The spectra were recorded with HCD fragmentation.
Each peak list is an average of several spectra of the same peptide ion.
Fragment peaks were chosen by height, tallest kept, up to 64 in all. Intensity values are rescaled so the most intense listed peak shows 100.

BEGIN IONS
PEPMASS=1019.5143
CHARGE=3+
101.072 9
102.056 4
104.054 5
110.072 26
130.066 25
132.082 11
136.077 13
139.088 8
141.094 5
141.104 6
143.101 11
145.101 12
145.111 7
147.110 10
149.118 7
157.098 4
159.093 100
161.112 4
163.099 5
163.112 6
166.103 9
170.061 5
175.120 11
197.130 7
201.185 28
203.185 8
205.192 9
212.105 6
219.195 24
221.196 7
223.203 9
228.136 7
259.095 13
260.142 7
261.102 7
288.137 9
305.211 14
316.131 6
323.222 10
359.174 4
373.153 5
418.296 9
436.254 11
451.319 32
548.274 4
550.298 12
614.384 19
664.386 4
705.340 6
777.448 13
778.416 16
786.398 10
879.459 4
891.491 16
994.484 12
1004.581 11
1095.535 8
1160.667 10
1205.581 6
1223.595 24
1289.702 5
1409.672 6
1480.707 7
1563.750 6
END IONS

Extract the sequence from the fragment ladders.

The neutral mass of the precursor (m/z 1019.5143, 3+) is 3055.521 Da.

y fragments, read from the C-terminus, starting with one water and one proton (19.018):
y1 451.319: +432.301 = K(+304.21)
y2 614.384: +163.065 = Y
y3 777.448: +163.064 = Y
y4 891.491: +114.043 = N
y5 1004.581: +113.090 = L/I
y 1160.667: +156.086 = a mass that would fit R, or G + V
y 1289.702: +129.035 = E
Last y ion to MH+: 1766.83 = an unread stretch

The b ions, taken from the N-terminus, build up from a proton (1.007):
b1 436.254: +435.247 = M with the terminal +304.21
b2 550.298: +114.044 = N
b4 778.416: +228.118 = a mass that would fit D + L/I, or E + V
b5 879.459: +101.043 = T
b6 994.484: +115.025 = D
b7 1095.535: +101.051 = T
b8 1223.595: +128.060 = Q
b9 1409.672: +186.077 = W
b10 1480.707: +71.035 = A

From b 1480.707, y 1289.702 and the neutral mass: 287.13 = a mass that would fit M + R, or T + W

That gives [+304.2054]-MN{228.118}TDTQWA{287.13}E{156.086}LNYYK[+304.2054]; these steps do not settle the rest. L = Leu or Ile.

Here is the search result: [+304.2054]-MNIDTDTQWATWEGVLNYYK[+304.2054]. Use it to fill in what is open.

228.118: ID, 228.111 by calculation
287.13: TW, 287.127 by calculation
156.086: GV, 156.090 by calculation
Its calculated mass is 3055.521 Da, and the precursor gives 3055.521.

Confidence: high, 99%
Assigned peaks: {"immonium Q": 101.072, "immonium E": 102.056, "immonium M": 104.054, "immonium Y": 136.077, "int GV": 157.098, "immonium W": 159.093, "int NI": 228.136, "int TW-CO": 260.142, "int TW": 288.137, "whole tag": 305.211, "int WE": 316.131, "int WAT": 359.174, "int WEG": 373.153, "b1": 436.254, "y1": 451.319, "b2": 550.298, "y2": 614.384, "y3": 777.448, "b4": 778.416, "b5": 879.459, "y4": 891.491, "b6": 994.484, "y5": 1004.581, "b7": 1095.535, "y7": 1160.667, "b8-H2O": 1205.581, "b8": 1223.595, "y8": 1289.702, "b9": 1409.672, "b10": 1480.707, "b11-H2O": 1563.750}